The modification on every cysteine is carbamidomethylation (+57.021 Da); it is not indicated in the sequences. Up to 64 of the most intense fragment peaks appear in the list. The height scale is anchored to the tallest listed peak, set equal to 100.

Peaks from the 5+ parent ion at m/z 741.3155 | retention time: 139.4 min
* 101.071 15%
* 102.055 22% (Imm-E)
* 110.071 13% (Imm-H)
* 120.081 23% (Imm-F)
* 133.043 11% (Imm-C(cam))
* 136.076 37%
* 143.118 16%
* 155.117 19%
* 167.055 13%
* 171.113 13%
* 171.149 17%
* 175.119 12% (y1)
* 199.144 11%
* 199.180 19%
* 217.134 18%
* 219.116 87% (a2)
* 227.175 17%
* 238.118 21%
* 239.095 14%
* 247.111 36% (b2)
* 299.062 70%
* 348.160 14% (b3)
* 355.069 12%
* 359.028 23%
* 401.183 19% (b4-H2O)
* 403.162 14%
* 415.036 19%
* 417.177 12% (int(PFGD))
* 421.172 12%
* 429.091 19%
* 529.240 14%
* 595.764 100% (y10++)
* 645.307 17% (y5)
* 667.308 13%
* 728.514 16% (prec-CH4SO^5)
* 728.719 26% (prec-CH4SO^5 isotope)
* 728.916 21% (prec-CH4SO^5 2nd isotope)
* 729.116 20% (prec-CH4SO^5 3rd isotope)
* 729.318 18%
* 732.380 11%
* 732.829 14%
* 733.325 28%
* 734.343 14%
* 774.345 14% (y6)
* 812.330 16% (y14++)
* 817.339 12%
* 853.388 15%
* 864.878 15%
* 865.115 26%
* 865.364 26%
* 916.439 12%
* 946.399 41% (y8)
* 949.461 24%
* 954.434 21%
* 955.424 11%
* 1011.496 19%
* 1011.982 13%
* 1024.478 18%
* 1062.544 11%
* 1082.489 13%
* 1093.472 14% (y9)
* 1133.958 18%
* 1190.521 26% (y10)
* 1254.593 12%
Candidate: M[+15.9949]VTALGTHWHPEHFCCVSCGEPFGDEGFHER
Confidence in the match: 90%
Chemical formula: C160H224N46O49S4
Theoretical neutral mass: 3701.5333 Da
Precursor mass error: +2.1 ppm
Intensity explained: 42%
Cleavages seen: 9 of 30
Source protein: Transforming growth factor beta-1-induced transcript 1 protein (TGFB1I1, O43294)
Residues: 298-328
Taxon: Homo sapiens

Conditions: Source organism: Homo sapiens. Conditions of this sample: material: prostate tissue (FFPE); method: Super-SILAC spike-in, Q Exactive; extract: whole cell protein extract, FASP, SAX fractionated. The digestion used trypsin. Fragmentation = HCD.